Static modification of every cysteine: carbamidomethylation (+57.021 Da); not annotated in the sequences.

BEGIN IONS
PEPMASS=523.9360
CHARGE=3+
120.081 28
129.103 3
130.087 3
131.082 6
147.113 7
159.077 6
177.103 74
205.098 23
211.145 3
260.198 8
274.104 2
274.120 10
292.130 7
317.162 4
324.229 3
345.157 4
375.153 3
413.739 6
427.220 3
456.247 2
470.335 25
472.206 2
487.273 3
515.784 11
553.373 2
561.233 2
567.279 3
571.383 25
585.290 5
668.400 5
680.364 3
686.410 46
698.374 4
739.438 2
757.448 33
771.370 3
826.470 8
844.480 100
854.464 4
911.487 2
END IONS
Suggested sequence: no reliable match
Neutral mass: 1568.786 Da

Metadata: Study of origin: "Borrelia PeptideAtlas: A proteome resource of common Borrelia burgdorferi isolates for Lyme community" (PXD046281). Material from Borreliella burgdorferi was analysed. Experimental condition: run type: fraction series; strain: B31-5A4; extract: total proteome, high pH reversed-phase fractionation; fraction: fraction 1.